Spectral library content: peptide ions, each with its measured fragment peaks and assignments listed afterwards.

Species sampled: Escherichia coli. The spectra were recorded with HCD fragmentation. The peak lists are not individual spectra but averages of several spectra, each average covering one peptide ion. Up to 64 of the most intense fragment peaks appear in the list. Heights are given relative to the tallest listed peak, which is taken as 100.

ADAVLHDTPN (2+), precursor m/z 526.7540
110.071	58	immonium H
112.087	7	?
115.087	14	?
120.081	14	?
129.102	26	?
130.087	9	?
133.061	11	y1+
136.062	9	?
136.076	22	?
141.066	43	?
143.118	15	internal AV-CO
147.113	16	?
152.057	7	?
157.098	11	?
158.092	10	?
159.077	48	a2+
166.052	10	?
171.113	9	internal AV
175.119	45	?
187.072	68	b2+
204.135	8	?
207.113	8	?
212.103	7	y2-H2O+
213.087	28	y2-NH3+
215.139	10	?
219.113	9	?
223.156	8	internal LH-CO
230.114	100	y2+
234.124	6	?
237.091	8	?
251.150	29	internal LH
253.093	43	internal HD
258.109	45	b3+
286.140	8	internal DAV
290.150	7	?
292.104	7	?
311.172	13	?
326.145	7	?
329.182	10	a4+
331.162	6	y3+
336.131	8	internal HDT-H2O
350.219	8	internal VLH
354.141	25	internal HDT
357.177	14	b4+
366.177	32	internal LHD
382.136	9	?
393.262	6	?
421.258	7	internal AVLH
449.215	8	?
462.236	6	?
465.247	9	internal VLHD
467.225	21	internal LHDT
509.228	9	?
566.295	9	?
583.248	10	y5+
607.322	7	b6+
637.331	16	?
651.309	9	?
696.333	7	y6+
722.347	18	b7+
752.357	8	?
795.400	6	y7+
805.388	6	b8-H2O+
823.395	12	b8+
Match probability: 0.99

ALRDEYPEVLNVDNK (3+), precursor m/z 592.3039
110.072	11	?
120.081	7	?
129.102	38	y1-H2O+
130.086	9	y1-NH3+
136.076	52	immonium Y
143.118	10	?
147.113	17	y1+
157.133	18	a2+
159.091	21	?
175.119	16	?
185.128	8	b2+
185.165	20	internal VL-CO
186.124	9	internal NV-CO
187.107	6	?
189.087	6	?
199.108	16	internal PE-CO
213.159	13	internal VL
214.118	10	internal NV
226.118	9	?
227.102	44	internal PE
228.134	16	internal LN
235.119	14	?
239.095	6	?
242.150	10	?
244.129	7	y2-NH3+
261.156	46	y2+
262.152	10	?
285.009	7	?
299.061	6	?
326.171	12	internal PEV
341.145	6	?
355.069	34	?
359.156	5	y3-NH3+
360.687	19	?
376.182	27	y3+
423.211	10	b7++
456.253	8	b4+
475.250	18	y4+
499.261	12	?
514.273	10	y9++
557.306	11	a5+
571.360	16	?
572.269	9	y5-NH3+
583.807	13	?
585.298	61	b5+
589.293	47	y5+
679.862	16	?
682.353	6	?
685.371	12	?
702.378	49	y6+
720.367	21	a6+
726.388	7	?
748.362	100	b6+
801.446	29	y7+
828.458	19	?
912.477	5	y8-H2O+
922.517	6	?
930.486	13	y8+
946.463	14	a8+
974.457	74	b8+
998.560	21	?
1027.536	9	y9+
1073.523	22	b9+
1124.595	5	?
Match probability: 0.99

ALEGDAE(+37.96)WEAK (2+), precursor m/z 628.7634
102.055	11	immonium E
110.071	18	?
120.081	9	?
129.102	38	y1-H2O+
130.065	13	?
130.086	18	y1-NH3+
136.076	5	?
147.113	25	y1+
157.134	100	a2+
159.092	19	immonium W
166.061	7	?
175.119	11	?
185.129	34	b2+
215.139	6	?
218.150	19	y2+
251.151	5	?
329.182	7	y3-H2O+
348.629	7	?
362.627	11	?
377.149	7	y6-H2O++
377.642	7	y6-NH3++
386.154	6	y6++
426.167	8	?
441.669	13	?
452.182	14	?
455.667	10	?
463.172	12	y8-H2O++
472.177	13	y8++
506.190	23	?
520.188	38	?
527.694	9	y9-H2O++
529.193	32	?
555.706	12	?
564.712	49	?
567.210	6	?
584.237	6	y10-H2O++
593.241	8	y10++
595.204	20	?
619.754	26	prec-H2O++
643.205	7	?
723.189	5	?
724.250	12	b7+
741.201	8	?
753.286	8	y6-H2O+
771.299	13	y6+
815.254	11	?
833.279	9	?
851.289	13	?
864.322	5	?
869.303	5	y7-NH3+
882.333	6	a8+
908.273	6	?
910.324	8	b8+
925.338	14	y8-H2O+
926.282	14	?
940.497	7	?
943.347	9	y8+
944.298	7	?
1036.369	12	?
1039.373	7	b9+
1054.376	16	y9-H2O+
1072.394	8	y9+
1110.415	6	b10+
1128.420	9	?
Match probability: 0.99

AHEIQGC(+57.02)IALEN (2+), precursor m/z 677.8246
101.071	18	immonium Q
102.055	37	immonium E
110.071	74	immonium H
120.081	55	?
129.102	49	?
130.087	29	?
133.043	18	immonium C(cam)
133.061	66	y1+
136.076	27	?
141.066	14	?
147.113	41	?
156.077	10	?
157.134	27	?
159.077	44	?
169.061	23	?
175.119	43	?
184.072	14	?
185.165	10	?
187.108	11	?
199.072	11	?
202.082	12	?
209.104	49	b2+
215.139	35	?
218.059	12	?
226.083	14	?
227.067	63	?
230.113	18	?
244.093	83	y2-H2O+
244.128	26	?
249.123	11	?
262.103	15	y2+
262.139	32	?
263.103	11	?
267.109	18	?
283.104	13	?
301.129	11	?
327.172	21	?
338.146	100	b3+
345.140	17	?
353.171	12	?
375.225	15	?
384.677	10	?
398.675	16	b7++
451.231	43	b4+
546.302	17	?
579.289	36	b5+
629.339	24	?
636.313	28	b6+
653.337	11	?
693.336	14	?
705.332	31	?
716.349	11	?
728.407	23	?
768.344	18	a7+
779.320	10	b7-NH3+
796.341	85	b7+
799.442	29	?
818.420	11	?
863.440	10	?
881.423	14	a8+
909.425	35	b8+
946.516	13	?
980.463	36	b9+
1061.544	10	?
Match probability: 0.99

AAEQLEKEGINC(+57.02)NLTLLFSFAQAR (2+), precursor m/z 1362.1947
240.098	3	internal EQ-H2O
246.156	5	y2+
258.108	6	internal EQ
272.124	4	b3+
284.186	4	?
289.151	3	?
329.146	3	internal AEQ
374.215	5	y3+
400.183	11	b4+
445.252	8	y4+
468.246	3	?
485.273	5	a5+
496.240	4	b5-NH3+
513.267	12	b5+
592.320	7	y5+
642.309	12	b6+
679.353	21	y6+
770.404	4	b7+
826.421	24	y7+
881.436	9	b8-H2O+
899.447	24	b8+
939.505	21	y8+
956.470	9	b9+
1041.549	17	y18++
1052.588	12	y9+
1069.554	11	b10+
1106.066	5	y19++
1153.636	16	y10+
1162.608	5	y20++
1183.602	5	b11+
1202.603	4	?
1211.133	36	?
1211.611	100	?
1218.130	4	y21-NH3++
1226.645	4	y21++
1266.724	7	y11+
1279.218	4	?
1291.171	3	?
1328.692	3	?
1344.678	4	?
1353.200	10	prec-H2O++
1353.690	27	prec-NH3++
1380.767	8	y12+
1457.681	3	b13+
1540.794	12	y13+
1570.757	3	b14+
1637.811	3	y14-NH3+
1654.839	35	y14+
1671.806	3	b15+
1767.911	9	y15+
1784.887	4	b16+
1807.925	3	y16-NH3+
1824.944	40	y16+
1897.973	4	b17+
1935.993	3	y17-H2O+
1936.976	4	y17-NH3+
1953.996	28	y17+
1955.950	9	?
2045.051	3	b18+
2082.096	11	y18+
2084.054	4	?
2211.131	8	y19+
2249.189	3	?
2440.353	4	?
Match probability: 0.99